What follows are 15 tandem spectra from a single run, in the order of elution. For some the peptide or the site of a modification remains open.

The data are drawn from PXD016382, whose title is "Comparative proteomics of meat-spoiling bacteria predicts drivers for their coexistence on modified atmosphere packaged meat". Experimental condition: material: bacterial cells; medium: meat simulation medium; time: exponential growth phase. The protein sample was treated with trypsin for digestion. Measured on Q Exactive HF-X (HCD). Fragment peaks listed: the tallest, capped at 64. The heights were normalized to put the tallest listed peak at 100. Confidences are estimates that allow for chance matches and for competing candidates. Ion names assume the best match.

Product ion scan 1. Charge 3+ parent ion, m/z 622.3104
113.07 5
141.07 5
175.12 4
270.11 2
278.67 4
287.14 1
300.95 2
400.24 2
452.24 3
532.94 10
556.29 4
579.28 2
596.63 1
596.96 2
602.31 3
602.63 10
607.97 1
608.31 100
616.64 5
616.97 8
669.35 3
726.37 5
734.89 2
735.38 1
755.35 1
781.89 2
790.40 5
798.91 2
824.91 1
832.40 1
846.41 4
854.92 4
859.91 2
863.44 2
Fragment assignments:
y13^3 532.94
parent-NH3^3 M+1 616.97
y13-NH3^2 790.40
y12-NH3^2 726.37
parent-NH3^3 616.64
y1 175.12
y4^2 278.67
y14-NH3^2 854.92
y9^2 556.29
y11-NH3^2 669.35
y14^2 863.44
b13^2 781.89
y13^2 798.91
y12^2 734.89
y3 400.24
Best candidate: (+42.01)-PEQNSRPQNSERPQR
Confidence: strong
Modifications: acetylation on the N-terminus
Precursor mass error: +8.5 ppm
Intensity explained: 30%
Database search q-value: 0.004

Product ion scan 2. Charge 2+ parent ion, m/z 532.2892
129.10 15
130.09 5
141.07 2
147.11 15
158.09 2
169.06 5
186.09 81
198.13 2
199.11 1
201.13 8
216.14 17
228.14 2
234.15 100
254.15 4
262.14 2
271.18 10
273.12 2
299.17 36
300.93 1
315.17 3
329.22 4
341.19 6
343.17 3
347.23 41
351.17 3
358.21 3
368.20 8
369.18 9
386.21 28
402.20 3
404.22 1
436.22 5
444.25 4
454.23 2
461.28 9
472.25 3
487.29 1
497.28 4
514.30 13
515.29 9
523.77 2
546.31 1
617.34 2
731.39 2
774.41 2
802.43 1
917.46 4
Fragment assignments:
y1 147.11
y1-H2O 129.10
y1-NH3 130.09
b8 917.46
y3-H2O 315.17
b6 731.39
y2 262.14
b5 617.34
y8^2 454.23
parent-NH3^2 523.77
b4 546.31
b7 802.43
Best candidate: RELFANADK
Confidence: strong
Modifications: none
Precursor mass error: +16.9 ppm
Intensity explained: 11%
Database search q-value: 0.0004
Protein: COG2740: Predicted nucleic-acid-binding protein implicated in transcription termination (C122C_0314, A0A9Q3SWR9)

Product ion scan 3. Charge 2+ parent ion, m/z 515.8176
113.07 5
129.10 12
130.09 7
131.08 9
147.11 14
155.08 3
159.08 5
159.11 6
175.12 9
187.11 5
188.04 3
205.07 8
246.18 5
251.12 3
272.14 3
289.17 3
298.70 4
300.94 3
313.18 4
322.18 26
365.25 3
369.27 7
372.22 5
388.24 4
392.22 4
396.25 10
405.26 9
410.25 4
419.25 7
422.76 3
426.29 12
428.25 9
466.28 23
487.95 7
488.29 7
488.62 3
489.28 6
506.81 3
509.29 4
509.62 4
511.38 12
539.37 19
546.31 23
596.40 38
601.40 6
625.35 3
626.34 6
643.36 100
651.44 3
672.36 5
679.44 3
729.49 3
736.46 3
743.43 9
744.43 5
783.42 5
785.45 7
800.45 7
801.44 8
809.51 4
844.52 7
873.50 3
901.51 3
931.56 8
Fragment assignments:
y8^2 466.28
y1 147.11
y1-H2O 129.10
y8 931.56
b7 785.45
y1-NH3 130.09
y7 844.52
a2 159.11
y5 601.40
y2 246.18
b2 187.11
b6 672.36
y7^2 422.76
parent-H2O^2 506.81
y6 729.49
y6^2 365.25
Best candidate: VSDKIEIVK
Confidence: very strong
Modifications: none
Precursor mass error: +13.2 ppm
Intensity explained: 21%
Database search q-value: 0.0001

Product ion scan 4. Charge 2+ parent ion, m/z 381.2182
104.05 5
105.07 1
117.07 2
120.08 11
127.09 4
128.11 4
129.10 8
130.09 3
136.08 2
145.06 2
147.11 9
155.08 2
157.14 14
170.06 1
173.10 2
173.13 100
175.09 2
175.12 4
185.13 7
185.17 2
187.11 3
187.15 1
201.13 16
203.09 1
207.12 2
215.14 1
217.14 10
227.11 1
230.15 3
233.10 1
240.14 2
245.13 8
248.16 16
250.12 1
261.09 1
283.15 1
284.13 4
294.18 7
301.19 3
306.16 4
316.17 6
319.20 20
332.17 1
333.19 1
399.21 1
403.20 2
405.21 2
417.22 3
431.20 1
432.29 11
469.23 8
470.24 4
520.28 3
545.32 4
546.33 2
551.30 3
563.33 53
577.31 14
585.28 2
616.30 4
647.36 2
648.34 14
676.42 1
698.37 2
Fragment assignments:
a2 157.14
y5 577.31
y6 648.34
F immonium 120.08
y1 147.11
y1-H2O 129.10
b2 185.13
y2 294.18
y1-NH3 130.09
y4 520.28
Best candidate: LAGPEFK
Confidence: very strong
Modifications: none
Precursor mass error: +13.0 ppm
Intensity explained: 21%
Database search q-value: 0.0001

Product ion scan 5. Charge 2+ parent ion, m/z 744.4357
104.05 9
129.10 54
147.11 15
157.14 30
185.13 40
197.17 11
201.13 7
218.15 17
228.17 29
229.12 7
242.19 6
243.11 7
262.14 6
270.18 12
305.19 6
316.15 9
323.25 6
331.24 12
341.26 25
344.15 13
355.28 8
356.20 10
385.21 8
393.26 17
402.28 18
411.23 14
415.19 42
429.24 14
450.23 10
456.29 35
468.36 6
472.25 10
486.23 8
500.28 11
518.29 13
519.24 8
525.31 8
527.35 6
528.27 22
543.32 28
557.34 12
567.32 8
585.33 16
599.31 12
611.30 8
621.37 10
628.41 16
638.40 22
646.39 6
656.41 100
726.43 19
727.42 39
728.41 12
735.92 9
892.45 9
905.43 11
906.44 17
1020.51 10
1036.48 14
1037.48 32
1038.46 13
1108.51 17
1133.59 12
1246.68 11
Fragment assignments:
y1-H2O 129.10
y1 147.11
y10 1133.59
y11 1246.68
y9 1020.51
y4 450.23
parent-NH3^2 735.92
y8 892.45
b3 355.28
b4 468.36
b2 242.19
y2 262.14
Best candidate: KLLLQNSQLSTDK
Confidence: strong
Modifications: none
Precursor mass error: +14.3 ppm
Intensity explained: 15%
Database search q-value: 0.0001
Protein: DUF1129 domain-containing protein (C122C_0778, A0A9Q3SYD5)

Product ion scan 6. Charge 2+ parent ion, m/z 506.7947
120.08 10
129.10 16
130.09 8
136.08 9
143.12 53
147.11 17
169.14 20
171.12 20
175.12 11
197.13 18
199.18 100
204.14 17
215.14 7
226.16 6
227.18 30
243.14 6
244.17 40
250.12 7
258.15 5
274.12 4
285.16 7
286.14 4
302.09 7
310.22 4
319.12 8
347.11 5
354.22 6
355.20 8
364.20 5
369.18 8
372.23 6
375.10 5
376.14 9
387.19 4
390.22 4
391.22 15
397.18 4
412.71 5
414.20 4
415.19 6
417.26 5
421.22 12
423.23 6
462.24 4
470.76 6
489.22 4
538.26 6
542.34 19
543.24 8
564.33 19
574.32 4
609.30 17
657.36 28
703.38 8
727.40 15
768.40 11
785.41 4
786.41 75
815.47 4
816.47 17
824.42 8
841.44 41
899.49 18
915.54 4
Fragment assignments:
a2 199.18
y7 786.41
internal GL-CO 143.12
y2 244.17
b2 227.18
y6 657.36
internal GL 171.12
y5 542.34
y8 899.49
y1 147.11
y1-H2O 129.10
y7-H2O 768.40
y3-NH3 355.20
y1-NH3 130.09
internal LE-CO 215.14
internal LE 243.14
internal LEDG 415.19
y3-H2O 354.22
y2-H2O 226.16
y3 372.23
internal DGLQ 414.20
internal DGL 286.14
Best candidate: LLEDGLQPK
Confidence: very strong
Modifications: none
Precursor mass error: +14.6 ppm
Intensity explained: 56%
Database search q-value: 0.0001
Protein: Toxin-antitoxin system HicB family antitoxin (C122C_1256, A0A9Q3SYQ3)

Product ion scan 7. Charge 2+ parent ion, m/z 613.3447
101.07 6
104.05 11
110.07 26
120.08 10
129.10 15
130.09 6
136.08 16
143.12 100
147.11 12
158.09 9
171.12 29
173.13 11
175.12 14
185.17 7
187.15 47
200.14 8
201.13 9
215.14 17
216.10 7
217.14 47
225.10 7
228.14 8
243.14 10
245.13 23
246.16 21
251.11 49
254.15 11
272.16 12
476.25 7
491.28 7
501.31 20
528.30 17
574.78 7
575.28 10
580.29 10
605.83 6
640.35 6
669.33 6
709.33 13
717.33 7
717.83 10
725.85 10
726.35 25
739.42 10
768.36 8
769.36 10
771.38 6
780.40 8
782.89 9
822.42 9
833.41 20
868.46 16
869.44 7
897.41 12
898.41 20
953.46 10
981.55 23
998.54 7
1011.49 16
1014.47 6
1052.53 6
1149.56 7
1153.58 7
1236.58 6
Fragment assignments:
a2 217.14
H immonium 110.07
b2 245.13
y8 981.55
y7 868.46
y1-H2O 129.10
y1 147.11
M immonium 104.05
y6 739.42
y8^2 491.28
y1-NH3 130.09
y5 640.35
Best candidate: MLLEVNHLEK
Confidence: very strong
Modifications: none
Precursor mass error: +17.3 ppm
Intensity explained: 22%
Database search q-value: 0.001
Likely co-fragmented peptide: GITINTSHIEYETEAR [z=3] - b2 171.12, y1 175.12, y2 246.16, b3 272.16, y4 476.25, y6 768.36, y7 897.41

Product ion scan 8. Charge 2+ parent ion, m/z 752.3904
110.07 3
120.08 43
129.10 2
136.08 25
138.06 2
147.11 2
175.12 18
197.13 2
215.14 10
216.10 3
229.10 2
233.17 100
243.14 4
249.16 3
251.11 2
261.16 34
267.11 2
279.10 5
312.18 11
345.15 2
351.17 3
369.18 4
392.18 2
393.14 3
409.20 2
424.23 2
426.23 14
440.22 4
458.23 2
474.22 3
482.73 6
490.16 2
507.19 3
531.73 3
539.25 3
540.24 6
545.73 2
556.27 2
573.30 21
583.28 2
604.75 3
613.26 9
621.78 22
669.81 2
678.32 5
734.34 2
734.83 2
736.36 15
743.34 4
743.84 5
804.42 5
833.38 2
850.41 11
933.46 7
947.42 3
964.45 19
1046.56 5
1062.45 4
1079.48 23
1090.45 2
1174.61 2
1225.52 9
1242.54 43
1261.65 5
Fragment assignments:
a2 215.14
y8 933.46
y7 804.42
y9 1046.56
y12 1261.65
b5-H2O 440.22
b4-H2O 369.18
b2 243.14
b5 458.23
y11 1174.61
y1 147.11
y1-H2O 129.10
Best candidate: EISGALETDNDVIK
Confidence: strong
Modifications: none
Precursor mass error: +13.2 ppm
Intensity explained: 9%
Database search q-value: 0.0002
Likely co-fragmented peptide: FIYDNNYFNHR [z=2] - y1 175.12, b2 261.16, y2 312.18, b3 424.23, y3 426.23, b4 539.25, y4 573.30, y5 736.36, y6 850.41, y7 964.45, y8 1079.48, y9 1242.54

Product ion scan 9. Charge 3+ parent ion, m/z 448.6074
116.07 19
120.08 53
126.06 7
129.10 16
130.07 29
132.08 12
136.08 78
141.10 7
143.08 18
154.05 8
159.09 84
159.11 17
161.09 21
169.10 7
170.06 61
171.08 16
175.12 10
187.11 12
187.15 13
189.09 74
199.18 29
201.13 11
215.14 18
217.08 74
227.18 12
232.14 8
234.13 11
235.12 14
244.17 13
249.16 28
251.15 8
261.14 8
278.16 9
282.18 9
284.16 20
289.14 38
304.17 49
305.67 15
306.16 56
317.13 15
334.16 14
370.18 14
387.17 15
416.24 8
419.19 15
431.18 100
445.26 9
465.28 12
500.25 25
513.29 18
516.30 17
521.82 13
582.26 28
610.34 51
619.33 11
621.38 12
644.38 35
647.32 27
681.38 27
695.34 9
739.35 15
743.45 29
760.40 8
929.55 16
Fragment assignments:
b2 189.09
y6 644.38
y7 743.45
a2 161.09
b3-H2O 284.16
b2-H2O 171.08
y1-H2O 129.10
y9 929.55
y2 244.17
y10^2 521.82
y9^2 465.28
Best candidate: STLLSVVSNAKPK
Confidence: very strong
Modifications: none
Precursor mass error: +13.6 ppm
Intensity explained: 17%
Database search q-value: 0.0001
Likely co-fragmented peptide: DRDIFLYDER [z=3] - y1 175.12, y2 304.17, b3 387.17, y3 419.19, b4 500.25, y4 582.26, b5 647.32, y5 695.34, b6 760.40

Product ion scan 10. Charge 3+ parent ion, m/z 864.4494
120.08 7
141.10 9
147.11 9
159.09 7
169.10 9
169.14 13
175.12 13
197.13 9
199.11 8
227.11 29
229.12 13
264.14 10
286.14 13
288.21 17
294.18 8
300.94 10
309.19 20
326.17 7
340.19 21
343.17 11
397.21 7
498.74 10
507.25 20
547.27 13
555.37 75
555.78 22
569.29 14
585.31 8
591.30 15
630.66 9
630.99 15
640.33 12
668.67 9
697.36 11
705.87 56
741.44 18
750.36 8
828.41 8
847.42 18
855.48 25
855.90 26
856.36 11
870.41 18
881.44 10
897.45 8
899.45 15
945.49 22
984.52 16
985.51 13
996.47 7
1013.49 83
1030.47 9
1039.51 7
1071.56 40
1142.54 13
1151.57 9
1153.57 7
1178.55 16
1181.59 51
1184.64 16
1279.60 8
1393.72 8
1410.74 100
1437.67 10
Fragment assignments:
y13 1410.74
b10 1013.49
y5 555.37
y13^2 705.87
b12 1181.59
y10 1071.56
internal PE 227.11
y8 855.48
b11^2 555.78
internal PEL 340.19
b10^2 507.25
y7 741.44
y2 288.21
y9 984.52
y11 1184.64
b12^2 591.30
b9 899.45
b5 569.29
b11-NH3^2 547.27
y1 175.12
b6 640.33
y13-NH3^2 697.36
b9-H2O 881.44
b10-NH3^2 498.74
internal PA 169.10
internal PA-CO 141.10
y13-NH3 1393.72
b8 828.41
internal PE-CO 199.11
internal EPGI 397.21
F immonium 120.08
b10-NH3 996.47
Best candidate: GNIHFATSANPAPELSENGEPGIIR
Confidence: strong
Modifications: none
Precursor mass error: +18.8 ppm
Intensity explained: 67%
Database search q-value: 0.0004

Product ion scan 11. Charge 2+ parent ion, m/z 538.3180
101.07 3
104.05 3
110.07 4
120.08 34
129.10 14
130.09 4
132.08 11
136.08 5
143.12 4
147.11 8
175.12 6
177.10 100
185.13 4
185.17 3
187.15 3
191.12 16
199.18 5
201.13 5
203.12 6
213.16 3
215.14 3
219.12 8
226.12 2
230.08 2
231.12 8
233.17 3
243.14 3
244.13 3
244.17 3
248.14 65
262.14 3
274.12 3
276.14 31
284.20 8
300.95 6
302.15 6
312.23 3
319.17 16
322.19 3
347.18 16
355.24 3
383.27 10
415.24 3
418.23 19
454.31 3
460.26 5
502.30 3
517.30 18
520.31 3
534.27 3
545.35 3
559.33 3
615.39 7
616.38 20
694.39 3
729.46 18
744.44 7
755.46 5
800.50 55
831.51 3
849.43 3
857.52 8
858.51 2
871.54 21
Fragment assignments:
F immonium 120.08
a2 191.12
y1-H2O 129.10
y1 147.11
y7 857.52
b2 219.12
y5 615.39
y6 744.44
y1-NH3 130.09
y4 502.30
Q immonium 101.07
Best candidate: AFLELQNIK
Confidence: strong
Modifications: none
Precursor mass error: +13.1 ppm
Intensity explained: 17%
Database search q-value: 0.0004

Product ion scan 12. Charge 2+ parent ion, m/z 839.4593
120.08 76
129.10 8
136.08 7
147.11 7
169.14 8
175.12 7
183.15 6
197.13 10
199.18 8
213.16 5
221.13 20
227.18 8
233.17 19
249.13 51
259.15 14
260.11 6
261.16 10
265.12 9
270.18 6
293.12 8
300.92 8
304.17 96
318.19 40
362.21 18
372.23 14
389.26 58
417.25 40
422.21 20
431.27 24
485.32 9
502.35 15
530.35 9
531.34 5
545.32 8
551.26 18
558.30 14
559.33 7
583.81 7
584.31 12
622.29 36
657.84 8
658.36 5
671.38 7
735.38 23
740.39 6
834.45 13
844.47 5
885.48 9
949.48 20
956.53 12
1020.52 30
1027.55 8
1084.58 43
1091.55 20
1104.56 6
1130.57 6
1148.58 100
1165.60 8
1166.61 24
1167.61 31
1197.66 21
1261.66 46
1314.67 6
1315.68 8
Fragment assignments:
y11 1148.58
b3 304.17
F immonium 120.08
a4 389.26
y12 1261.66
y11-CH4SO 1084.58
internal GFI 318.19
b4 417.25
y5 622.29
y9 1020.52
internal GFIL 431.27
y6 735.38
y12-CH4SO 1197.66
y10 1091.55
y3 422.21
y8 949.48
internal FI-CO 233.17
y4 551.26
y5-CH4SO 558.30
y7 834.45
internal FI 261.16
y8-CH4SO 885.48
y10-CH4SO 1027.55
internal IL-CO 199.18
internal IL 227.18
a2 129.10
y6-CH4SO 671.38
y1 147.11
y11-H2O 1130.57
internal VI 213.16
b9 844.47
Best candidate: VGFILGAADVIAEM(+15.99)QK
Confidence: very strong
Modifications: oxidation on M14
Precursor mass error: +13.9 ppm
Intensity explained: 69%
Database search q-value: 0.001
Protein: Aminotransferase (C122C_0310, A0A9Q3SUM3)

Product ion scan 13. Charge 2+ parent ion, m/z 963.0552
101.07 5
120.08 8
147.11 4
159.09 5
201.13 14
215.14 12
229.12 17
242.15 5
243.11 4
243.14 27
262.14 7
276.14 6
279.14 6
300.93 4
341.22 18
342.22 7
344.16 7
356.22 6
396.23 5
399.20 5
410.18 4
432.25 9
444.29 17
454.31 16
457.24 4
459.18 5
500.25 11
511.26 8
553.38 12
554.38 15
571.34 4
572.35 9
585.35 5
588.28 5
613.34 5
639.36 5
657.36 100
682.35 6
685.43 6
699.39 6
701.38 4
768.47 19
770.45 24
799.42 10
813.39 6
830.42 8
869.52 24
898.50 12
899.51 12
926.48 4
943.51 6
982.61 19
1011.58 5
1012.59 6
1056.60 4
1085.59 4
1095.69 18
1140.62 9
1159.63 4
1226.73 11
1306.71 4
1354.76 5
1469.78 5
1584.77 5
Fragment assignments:
y6 657.36
b2 243.14
y7 770.45
y8 869.52
y9 982.61
y10 1095.69
internal LD 229.12
internal LD-CO 201.13
a2 215.14
y11 1226.73
y4 432.25
internal PQGLD 511.26
b7 830.42
y2 262.14
b7-NH3 813.39
b6-NH3 682.35
b8 943.51
b3 356.22
internal IPQG 396.23
Q immonium 101.07
y6-H2O 639.36
b9 1056.60
internal NQ 243.11
y1 147.11
b8-NH3 926.48
Best candidate: IEITNQMLIVIPQGLDK
Confidence: weak
Other possibilities: IEITNQMLIVIPQGIDK [weak]
Leucine and isoleucine cannot be told apart here.
Likely co-fragmented peptide: VDFQEFM(+15.99)IMPVGAPTVK [z=2] - y4 444.29, y6 572.35, y8 768.47, y10 1012.59, y11 1159.63, y12 1306.71

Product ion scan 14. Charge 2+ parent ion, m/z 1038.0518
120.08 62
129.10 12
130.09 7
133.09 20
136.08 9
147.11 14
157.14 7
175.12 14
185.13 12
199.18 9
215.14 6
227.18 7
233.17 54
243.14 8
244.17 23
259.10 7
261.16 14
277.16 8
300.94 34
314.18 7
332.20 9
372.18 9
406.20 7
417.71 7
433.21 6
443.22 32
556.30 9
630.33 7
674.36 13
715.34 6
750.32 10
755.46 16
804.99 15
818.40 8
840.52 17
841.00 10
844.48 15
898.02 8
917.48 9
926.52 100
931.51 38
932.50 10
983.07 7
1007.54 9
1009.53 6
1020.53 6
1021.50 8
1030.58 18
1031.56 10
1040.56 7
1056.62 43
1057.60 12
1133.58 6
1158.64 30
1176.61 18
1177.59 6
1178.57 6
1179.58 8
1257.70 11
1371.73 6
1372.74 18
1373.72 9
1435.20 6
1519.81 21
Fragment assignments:
F immonium 120.08
y9 931.51
b4 443.22
y11 1158.64
y14 1519.81
y13 1372.74
y10 1030.58
y8 844.48
y1 175.12
y6 674.36
b2 185.13
y12 1257.70
b5 556.30
b8 917.48
internal IEE 372.18
b7 818.40
a2 157.14
b3 314.18
Best candidate: AIEEIFDVQVSGLNTANVR
Confidence: very strong
Modifications: none
Precursor mass error: +9.4 ppm
Intensity explained: 34%
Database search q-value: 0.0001
Protein: Large ribosomal subunit protein uL23 (rplW, A0AB35G0T8)

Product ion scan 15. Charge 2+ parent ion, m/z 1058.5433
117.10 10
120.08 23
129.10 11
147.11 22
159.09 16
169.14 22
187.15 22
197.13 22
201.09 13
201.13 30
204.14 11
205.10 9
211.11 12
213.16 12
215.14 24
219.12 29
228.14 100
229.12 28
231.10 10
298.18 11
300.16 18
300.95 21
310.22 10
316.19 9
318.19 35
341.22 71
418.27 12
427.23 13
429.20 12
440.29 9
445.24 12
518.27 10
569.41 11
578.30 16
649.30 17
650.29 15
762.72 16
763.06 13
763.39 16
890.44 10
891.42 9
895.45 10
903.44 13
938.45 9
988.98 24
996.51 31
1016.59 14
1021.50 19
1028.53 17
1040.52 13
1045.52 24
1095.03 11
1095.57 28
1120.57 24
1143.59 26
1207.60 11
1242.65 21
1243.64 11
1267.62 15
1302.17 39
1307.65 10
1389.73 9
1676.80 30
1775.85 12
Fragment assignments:
b2 228.14
b3 341.22
y8 996.51
y14 1676.80
y9 1095.57
b10 1120.57
F immonium 120.08
y1 147.11
y10 1242.65
b9 1021.50
y6-H2O 763.39
y15 1775.85
b2-NH3 211.11
y1-H2O 129.10
y7 895.45
y11 1389.73
b4 440.29
Best candidate: VQLVGDDFFVTNTQYLEK
Confidence: very strong
Modifications: none
Precursor mass error: +9.3 ppm
Intensity explained: 37%
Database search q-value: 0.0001